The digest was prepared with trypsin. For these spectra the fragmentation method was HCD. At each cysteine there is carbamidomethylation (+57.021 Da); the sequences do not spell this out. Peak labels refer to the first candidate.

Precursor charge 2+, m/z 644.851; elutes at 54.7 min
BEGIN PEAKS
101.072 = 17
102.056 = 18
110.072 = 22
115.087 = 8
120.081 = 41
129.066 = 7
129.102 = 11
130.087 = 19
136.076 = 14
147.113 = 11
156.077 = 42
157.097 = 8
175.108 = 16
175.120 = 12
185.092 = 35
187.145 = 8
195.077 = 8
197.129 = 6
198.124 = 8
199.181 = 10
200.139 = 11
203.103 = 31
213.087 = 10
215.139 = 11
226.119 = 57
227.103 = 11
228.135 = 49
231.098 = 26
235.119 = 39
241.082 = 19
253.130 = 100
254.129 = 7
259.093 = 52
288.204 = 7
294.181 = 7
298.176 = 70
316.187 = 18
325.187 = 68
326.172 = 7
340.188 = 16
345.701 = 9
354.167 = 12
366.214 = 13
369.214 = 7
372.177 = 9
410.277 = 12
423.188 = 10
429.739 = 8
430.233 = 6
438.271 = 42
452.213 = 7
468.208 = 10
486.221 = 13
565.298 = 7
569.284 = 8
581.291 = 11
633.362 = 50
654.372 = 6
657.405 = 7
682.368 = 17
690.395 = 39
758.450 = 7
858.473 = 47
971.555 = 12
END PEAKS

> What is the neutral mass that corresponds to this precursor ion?
1287.687 Da. Working: subtract the proton mass 1.00728 from the m/z, then multiply by 2.

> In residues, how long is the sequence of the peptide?
It has 11 residues.

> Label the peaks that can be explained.
101.072 -> imm. Q, 102.056 -> a1, 110.072 -> imm. H, 156.077 -> y1, 231.098 -> a2, 235.119 -> y2-H2O, 241.082 -> b2-H2O, 253.130 -> y2, 259.093 -> b2, 325.187 -> int(NLP), 345.701 -> y6^2, 354.167 -> b3-H2O, 366.214 -> y3, 372.177 -> b3, 438.271 -> int(INLP), 468.208 -> b4-H2O, 486.221 -> b4, 581.291 -> b5-H2O, 690.395 -> y6

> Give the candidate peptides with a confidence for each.
EEINLPQVIPH
ID confidence: very high, 99%

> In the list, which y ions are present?
y1, y2, y3 and y6.